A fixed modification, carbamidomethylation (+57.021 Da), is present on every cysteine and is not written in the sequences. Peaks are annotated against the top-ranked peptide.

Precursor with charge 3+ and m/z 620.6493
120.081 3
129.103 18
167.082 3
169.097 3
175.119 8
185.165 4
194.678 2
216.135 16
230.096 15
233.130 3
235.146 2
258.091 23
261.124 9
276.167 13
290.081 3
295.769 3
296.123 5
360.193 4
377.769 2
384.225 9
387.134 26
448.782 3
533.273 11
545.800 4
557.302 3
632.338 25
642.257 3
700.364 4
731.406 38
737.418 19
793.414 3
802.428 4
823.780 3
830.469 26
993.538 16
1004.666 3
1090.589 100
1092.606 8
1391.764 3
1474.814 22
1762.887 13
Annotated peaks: {"175.119": "y1 +R", "276.167": "y2 +T", "533.273": "y4 +QE", "632.338": "y5 +V", "731.406": "y6 +V", "830.469": "y7 +V", "993.538": "y8 +Y", "1090.589": "y9 +P", "545.800": "y9^2", "1762.887": "y15", "258.091": "b2 +PC", "387.134": "b3 +E", "642.257": "b6 +PAS", "793.414": "y14-17^2", "230.096": "a2", "169.097": "int(PA)", "216.135": "int(SK)", "233.130": "int(PY-28)", "261.124": "int(PY)", "290.081": "int(CE)", "360.193": "int(PYV)", "384.225": "int(PASK)"}
Proposed sequence: PCEPASKPYVVVQETR
How sure: confident
Alternative assignments: none found
PTMs: only the fixed ones | Formula: C81H130N22O26S | Backbone bonds with an ion: 12 of 15 | Observed mass: 1858.926 Da | Specificity: one end was not made by the enzyme | Order not fixed by the main ion series: P4-S6, Q13-E14

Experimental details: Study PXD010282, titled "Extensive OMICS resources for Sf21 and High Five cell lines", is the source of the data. Organisms in this study: Spodoptera frugiperda and Trichoplusia ni. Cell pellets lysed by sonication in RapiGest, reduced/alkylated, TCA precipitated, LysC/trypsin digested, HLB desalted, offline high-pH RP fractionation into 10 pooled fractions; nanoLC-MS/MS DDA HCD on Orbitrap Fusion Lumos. Recorded for this sample: strain: High Five; material: cells; extract: tryptic peptides, high pH reversed-phase prefractionated; method: MaxQuant Andromeda peak list, HCD FTMS. Proteolysis: trypsin. The software merged each recognised isotope cluster into one peak at charge 1.